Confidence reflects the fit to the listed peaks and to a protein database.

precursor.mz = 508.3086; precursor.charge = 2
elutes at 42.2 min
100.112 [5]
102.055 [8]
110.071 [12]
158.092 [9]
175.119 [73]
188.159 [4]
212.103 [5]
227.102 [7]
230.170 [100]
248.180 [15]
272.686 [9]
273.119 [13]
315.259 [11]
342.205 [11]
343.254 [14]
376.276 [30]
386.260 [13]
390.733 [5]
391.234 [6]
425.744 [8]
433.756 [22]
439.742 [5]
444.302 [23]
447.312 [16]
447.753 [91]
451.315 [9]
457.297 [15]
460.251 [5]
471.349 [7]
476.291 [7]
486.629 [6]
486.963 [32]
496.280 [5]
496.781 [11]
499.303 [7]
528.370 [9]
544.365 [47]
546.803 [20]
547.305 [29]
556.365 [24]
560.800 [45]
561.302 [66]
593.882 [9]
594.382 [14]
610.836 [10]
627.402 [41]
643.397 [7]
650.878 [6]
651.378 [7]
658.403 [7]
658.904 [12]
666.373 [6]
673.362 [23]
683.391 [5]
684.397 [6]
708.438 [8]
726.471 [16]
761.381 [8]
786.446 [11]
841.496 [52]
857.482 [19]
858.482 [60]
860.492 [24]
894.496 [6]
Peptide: [+229.1629]-INVAVDR (0.99)
Bonds covered: 6 of 6
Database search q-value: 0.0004
Species: Felis catus
Order not fixed by the main ion series: none
Assigned peaks:
ion	m/z
y1-NH3	158.092
y1	175.119
tag ion	230.170
y2-NH3	273.119
a1	315.259
b1	343.254
b2	457.297
y4	460.251
precursor-H2O++	499.303
a3	528.370
b3	556.365
b4	627.402
y6	673.362
b5	726.471
b6	841.496

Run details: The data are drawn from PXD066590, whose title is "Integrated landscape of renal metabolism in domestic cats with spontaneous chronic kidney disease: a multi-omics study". The sample was taken from Felis catus. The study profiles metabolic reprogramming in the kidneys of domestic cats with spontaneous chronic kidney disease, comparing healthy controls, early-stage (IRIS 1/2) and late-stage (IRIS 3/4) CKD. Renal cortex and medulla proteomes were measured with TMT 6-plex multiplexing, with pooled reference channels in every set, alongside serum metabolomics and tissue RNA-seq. Conditions of this sample: material: kidney cortex. Proteolysis: trypsin. The instrument in this experiment was Orbitrap Fusion Lumos.